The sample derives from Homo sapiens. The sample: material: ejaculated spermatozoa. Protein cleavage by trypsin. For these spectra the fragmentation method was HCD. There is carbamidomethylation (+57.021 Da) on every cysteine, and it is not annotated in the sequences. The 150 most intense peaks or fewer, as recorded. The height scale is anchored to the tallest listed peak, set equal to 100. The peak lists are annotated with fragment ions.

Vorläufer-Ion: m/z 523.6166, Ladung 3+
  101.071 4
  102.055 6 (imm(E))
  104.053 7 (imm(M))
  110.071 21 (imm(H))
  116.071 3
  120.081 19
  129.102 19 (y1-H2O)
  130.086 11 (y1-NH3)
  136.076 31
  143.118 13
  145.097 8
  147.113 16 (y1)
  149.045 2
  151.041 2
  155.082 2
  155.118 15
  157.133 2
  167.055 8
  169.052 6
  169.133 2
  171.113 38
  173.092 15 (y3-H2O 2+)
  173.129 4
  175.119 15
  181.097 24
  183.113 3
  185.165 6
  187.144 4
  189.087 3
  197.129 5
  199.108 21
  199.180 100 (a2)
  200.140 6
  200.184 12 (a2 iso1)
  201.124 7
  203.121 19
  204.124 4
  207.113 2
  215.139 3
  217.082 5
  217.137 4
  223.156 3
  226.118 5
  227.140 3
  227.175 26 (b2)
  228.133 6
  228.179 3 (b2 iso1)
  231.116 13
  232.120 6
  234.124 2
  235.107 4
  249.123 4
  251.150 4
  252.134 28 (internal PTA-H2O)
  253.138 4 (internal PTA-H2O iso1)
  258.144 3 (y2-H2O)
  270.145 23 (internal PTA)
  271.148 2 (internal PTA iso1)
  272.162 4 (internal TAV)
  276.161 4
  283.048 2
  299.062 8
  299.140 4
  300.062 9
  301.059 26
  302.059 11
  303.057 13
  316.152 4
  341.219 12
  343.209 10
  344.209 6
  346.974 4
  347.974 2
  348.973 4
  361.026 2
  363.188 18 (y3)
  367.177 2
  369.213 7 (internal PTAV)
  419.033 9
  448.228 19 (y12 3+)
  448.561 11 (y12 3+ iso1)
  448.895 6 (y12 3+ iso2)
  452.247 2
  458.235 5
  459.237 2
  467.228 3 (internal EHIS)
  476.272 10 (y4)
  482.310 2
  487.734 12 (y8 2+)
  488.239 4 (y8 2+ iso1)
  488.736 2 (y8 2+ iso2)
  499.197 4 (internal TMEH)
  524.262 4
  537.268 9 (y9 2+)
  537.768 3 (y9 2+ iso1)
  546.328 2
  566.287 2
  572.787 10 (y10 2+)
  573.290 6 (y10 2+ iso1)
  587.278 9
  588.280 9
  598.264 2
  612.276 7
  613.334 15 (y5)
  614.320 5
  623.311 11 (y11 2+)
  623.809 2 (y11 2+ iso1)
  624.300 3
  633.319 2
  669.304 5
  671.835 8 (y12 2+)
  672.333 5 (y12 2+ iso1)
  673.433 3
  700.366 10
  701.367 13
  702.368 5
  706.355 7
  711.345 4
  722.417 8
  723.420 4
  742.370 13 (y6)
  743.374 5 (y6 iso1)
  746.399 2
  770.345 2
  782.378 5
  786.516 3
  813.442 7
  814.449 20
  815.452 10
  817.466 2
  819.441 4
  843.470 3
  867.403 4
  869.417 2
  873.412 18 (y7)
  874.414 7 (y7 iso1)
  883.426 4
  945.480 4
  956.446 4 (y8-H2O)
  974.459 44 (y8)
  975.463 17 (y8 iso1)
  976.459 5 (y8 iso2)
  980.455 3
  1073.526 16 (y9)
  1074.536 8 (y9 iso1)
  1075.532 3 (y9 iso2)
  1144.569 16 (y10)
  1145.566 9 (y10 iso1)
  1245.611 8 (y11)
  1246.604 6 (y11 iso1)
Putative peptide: IIPTAVTMEHISEK (prob. 99%)
Modifications: none
Molecular formula: C69H117N17O22S
Calculated mass: 1567.8280 Da
Precursor mass error: -0.0 ppm
Explained intensity: 49%
Bond coverage: 11 of 13
Species: Homo sapiens
Precursor neutral mass: 1567.828 Da